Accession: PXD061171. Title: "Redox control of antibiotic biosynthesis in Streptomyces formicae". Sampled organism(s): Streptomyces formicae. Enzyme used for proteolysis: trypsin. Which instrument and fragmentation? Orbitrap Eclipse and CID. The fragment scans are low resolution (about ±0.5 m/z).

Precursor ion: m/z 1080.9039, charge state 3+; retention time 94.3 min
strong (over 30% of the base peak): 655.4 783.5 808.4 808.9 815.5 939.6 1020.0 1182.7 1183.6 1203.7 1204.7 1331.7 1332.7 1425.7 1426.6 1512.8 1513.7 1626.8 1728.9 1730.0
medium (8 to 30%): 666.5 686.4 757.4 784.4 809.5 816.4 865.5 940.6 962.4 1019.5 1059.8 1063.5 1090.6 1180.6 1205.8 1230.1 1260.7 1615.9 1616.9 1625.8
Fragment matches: y3 +GM[Oxidation]K[TMTpro] = 655.4 | y4 +Q = 783.5 | y6 +GV = 939.6 | y8 +DQ = 1182.7 | y10 +GW = 1425.7 | y11 +S = 1512.8 | y11^2+ = 757.4 | y12 +I = 1625.8 | y17^2+ = 1020.0 | b4 = 686.4 | b5 +E = 815.5 | b6 +F = 962.4 | b7 +Q = 1090.6 | b8 +L = 1203.7 | b9 +G = 1260.7 | b10 +A = 1331.7 | b10^2+ = 666.5 | b13 +GQV = 1615.9 | b13^2+ = 808.9 | b14 +I = 1728.9 | b20^2+ = 1180.6 | b21^2+ +V = 1230.1 | y4 isotope = 784.4 | b5 isotope = 816.4 | y6 isotope = 940.6 | y8 isotope = 1183.6 | b8 isotope = 1204.7 | b10 isotope = 1332.7 | y10 isotope = 1426.6 | y11 isotope = 1513.7 | b13 isotope = 1616.9 | b14 isotope = 1730.0
Match: [TMTpro]-GNPLEFQLGAGQVISGWDQGVQGM[Oxidation]K[TMTpro]
Estimated probability: 99%
Competing matches: -
Cleavages seen: 15 of 24
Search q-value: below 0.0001
Organism: Streptomyces formicae
Observed mass: 3239.690 Da
Residues whose order the peaks leave open: G1-L4, G11-V13, G16-W17, D18-Q19, G23-K25